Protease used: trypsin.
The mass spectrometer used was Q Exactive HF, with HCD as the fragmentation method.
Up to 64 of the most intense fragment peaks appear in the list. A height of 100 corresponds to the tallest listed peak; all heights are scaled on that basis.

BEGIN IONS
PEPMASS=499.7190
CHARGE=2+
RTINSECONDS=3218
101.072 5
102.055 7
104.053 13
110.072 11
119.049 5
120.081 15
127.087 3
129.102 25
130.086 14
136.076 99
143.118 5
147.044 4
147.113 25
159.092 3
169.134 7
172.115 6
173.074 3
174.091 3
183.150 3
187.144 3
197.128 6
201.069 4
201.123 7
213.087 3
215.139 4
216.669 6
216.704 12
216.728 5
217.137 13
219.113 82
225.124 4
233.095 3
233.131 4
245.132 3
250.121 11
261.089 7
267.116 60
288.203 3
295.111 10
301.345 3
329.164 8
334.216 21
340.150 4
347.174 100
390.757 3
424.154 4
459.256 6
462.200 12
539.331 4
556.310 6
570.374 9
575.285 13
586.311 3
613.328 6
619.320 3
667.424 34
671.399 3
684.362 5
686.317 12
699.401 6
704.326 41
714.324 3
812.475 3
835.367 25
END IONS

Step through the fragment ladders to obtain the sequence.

The precursor ion (m/z 499.7190, charge 2+) has a neutral mass of 997.423 Da.

y ladder as read from the C-terminus, with water plus a proton (19.018) as the base:
y1 147.113: +128.095 = K
y2 250.121: +103.008 = C
y3 347.174: +97.053 = P
y4 462.200: +115.026 = D
y5 575.285: +113.085 = L/I
y6 704.326: +129.041 = E
y7 835.367: +131.041 = M
From: last y ion; to: whole peptide (MH+); difference: 163.06 = Y

The b series goes from the N-terminus, and its starting value is a proton (1.007):
b2 295.111: +294.104 = a gap that could be F + M(+15.99), or M + Y
b3 424.154: +129.043 = E

The peptide assignment is YMELDPCK, for which the calculated mass is 997.425 Da. Telling L from I takes more than these masses.

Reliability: almost certain
Identified fragments: 147.113 y1 +K, 250.121 y2 +C, 347.174 y3 +P, 462.200 y4 +D, 575.285 y5 +L, 704.326 y6 +E, 835.367 y7 +M, 295.111 b2 +YM, 424.154 b3 +E, 129.102 y1-H2O, 130.086 y1-NH3, 233.095 y2-NH3, 329.164 y3-H2O, 686.317 y6-H2O, 267.116 a2, 173.074 PC-CO internal, 201.069 PC internal, 213.087 DP internal, 261.089 ME internal, 102.055 Imm-E, 104.053 Imm-M, 136.076 Imm-Y